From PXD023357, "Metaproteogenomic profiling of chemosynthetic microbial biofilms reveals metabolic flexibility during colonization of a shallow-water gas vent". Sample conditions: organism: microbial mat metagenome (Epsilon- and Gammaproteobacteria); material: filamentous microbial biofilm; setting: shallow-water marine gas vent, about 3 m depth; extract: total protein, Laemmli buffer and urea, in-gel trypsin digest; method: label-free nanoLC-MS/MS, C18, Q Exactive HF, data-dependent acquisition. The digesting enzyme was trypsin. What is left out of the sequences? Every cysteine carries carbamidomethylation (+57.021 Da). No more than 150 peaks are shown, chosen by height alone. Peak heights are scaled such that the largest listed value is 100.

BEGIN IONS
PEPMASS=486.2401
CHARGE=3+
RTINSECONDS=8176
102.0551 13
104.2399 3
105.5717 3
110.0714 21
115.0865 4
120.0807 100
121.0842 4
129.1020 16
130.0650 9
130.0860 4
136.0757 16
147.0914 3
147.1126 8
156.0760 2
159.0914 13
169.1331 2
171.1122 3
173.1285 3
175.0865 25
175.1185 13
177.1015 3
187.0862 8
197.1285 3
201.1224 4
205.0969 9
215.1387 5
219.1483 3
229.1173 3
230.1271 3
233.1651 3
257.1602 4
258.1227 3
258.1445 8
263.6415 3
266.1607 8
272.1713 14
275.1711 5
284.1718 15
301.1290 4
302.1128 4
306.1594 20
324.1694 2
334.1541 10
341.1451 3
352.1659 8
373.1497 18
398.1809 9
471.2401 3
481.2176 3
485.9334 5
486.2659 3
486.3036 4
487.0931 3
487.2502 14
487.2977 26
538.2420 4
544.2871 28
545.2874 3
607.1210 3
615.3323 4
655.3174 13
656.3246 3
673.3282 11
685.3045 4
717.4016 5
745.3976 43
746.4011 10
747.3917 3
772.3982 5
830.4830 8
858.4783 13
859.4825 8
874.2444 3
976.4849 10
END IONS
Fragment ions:
147.1126	y1+
284.1718	y2+
544.2871	y4+
673.3282	y5+
772.3982	y6+
976.4849	y8+
655.3174	y10++
334.1541	b2+
481.2176	b3+
538.2420	b4+
685.3045	b5+
129.1020	y1-H2O+
130.0860	y1-NH3+
266.1607	y2-H2O+
306.1594	a2+
177.1015	int(FG-CO)
201.1224	int(VE-CO)
205.0969	int(FG)
229.1173	int(VE)
301.1290	int(YH)
352.1659	int(FGF)
398.1809	int(PYH)
102.0551	immonium E
110.0714	immonium H
120.0807	immonium F
136.0757	immonium Y
159.0914	immonium W
121.0842	immonium F M+1
545.2874	y4+ M+1
Peptide call: FWFGFVEPYHK [confident]
Modifications: none
Monoisotopic mass: 1455.6976 Da
Intensity explained: 54%
Backbone bonds with an ion: 9 of 10
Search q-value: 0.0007
Neutral mass: 1455.698 Da
Residues the ladder does not order: P8-Y9